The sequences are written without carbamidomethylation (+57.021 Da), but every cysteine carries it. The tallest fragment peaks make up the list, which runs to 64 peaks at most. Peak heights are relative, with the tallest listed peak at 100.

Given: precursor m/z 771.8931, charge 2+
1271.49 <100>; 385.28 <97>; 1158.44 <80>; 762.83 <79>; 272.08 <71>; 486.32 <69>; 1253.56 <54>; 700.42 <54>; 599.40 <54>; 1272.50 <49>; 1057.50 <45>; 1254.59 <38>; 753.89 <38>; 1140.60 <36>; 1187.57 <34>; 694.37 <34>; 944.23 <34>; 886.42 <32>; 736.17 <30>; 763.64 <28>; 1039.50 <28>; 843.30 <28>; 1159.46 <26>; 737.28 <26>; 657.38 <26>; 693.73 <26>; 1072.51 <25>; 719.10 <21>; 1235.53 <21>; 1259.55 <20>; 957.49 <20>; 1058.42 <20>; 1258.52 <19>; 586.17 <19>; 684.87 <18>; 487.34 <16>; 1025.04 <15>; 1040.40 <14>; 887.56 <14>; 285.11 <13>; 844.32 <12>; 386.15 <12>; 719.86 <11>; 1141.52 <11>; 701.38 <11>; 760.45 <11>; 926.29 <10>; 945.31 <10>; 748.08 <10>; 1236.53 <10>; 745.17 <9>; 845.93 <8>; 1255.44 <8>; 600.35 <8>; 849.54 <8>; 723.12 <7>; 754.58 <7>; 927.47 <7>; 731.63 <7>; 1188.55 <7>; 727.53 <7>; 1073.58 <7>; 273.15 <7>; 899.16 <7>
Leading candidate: GVQADDADATLTLPR (0.99)
Mods: none; Chemical formula: C64H107N19O25; Matched intensity: 70%; Bond coverage: 10 of 14; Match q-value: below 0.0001; Measured neutral mass: 1541.772 Da
Identified fragments:
1271.49 <100> [b13]; 385.28 <97> [y3]; 1158.44 <80> [b12]; 762.83 <79> [p-H2O^2+]; 272.08 <71> [y2]; 486.32 <69> [y4]; 1253.56 <54> [b13-H2O]; 700.42 <54> [y6]; 599.40 <54> [y5]; 1272.50 <49> [b13 M+1]; 1057.50 <45> [b11]; 1254.59 <38> [b13-H2O M+1]; 753.89 <38> [unknown]; 1140.60 <36> [unknown]; 1187.57 <34> [y11]; 694.37 <34> [unknown]; 944.23 <34> [unknown]; 886.42 <32> [y8]; 736.17 <30> [unknown]; 763.64 <28> [unknown]; 1039.50 <28> [b11-H2O]; 843.30 <28> [b9]; 1159.46 <26> [b12 M+1]; 737.28 <26> [unknown]; 657.38 <26> [b7]; 693.73 <26> [unknown]; 1072.51 <25> [y10]; 719.10 <21> [unknown]; 1235.53 <21> [unknown]; 1259.55 <20> [unknown]; 957.49 <20> [y9]; 1058.42 <20> [b11 M+1]; 1258.52 <19> [y12]; 586.17 <19> [b6]; 684.87 <18> [unknown]; 487.34 <16> [y4 M+1]; 1025.04 <15> [unknown]; 1040.40 <14> [unknown]; 887.56 <14> [y8 M+1]; 285.11 <13> [b3]; 844.32 <12> [b9 M+1]; 386.15 <12> [y3 M+1]; 719.86 <11> [unknown]; 1141.52 <11> [unknown]; 701.38 <11> [y6 M+1]; 760.45 <11> [unknown]; 926.29 <10> [b10-H2O]; 945.31 <10> [unknown]; 748.08 <10> [unknown]; 1236.53 <10> [unknown]; 745.17 <9> [unknown]; 845.93 <8> [unknown]; 1255.44 <8> [unknown]; 600.35 <8> [y5 M+1]; 849.54 <8> [unknown]; 723.12 <7> [unknown]; 754.58 <7> [unknown]; 927.47 <7> [unknown]; 731.63 <7> [unknown]; 1188.55 <7> [y11 M+1]; 727.53 <7> [unknown]; 1073.58 <7> [y10 M+1]; 273.15 <7> [unknown]; 899.16 <7> [unknown]

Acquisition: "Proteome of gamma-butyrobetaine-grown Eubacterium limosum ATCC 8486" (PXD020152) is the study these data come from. The sample was prepared from Eubacterium limosum. Experimental condition: strain: ATCC 8486; genome: CP019962.1; material: cells; treatment: gamma-butyrobetaine as growth substrate; dose: 50 mM; medium: defined anaerobic low salt medium. Digestion enzyme: trypsin. The mass spectrometer was Orbitrap Fusion. Low-resolution MS/MS; allow 0.5 m/z on fragment masses.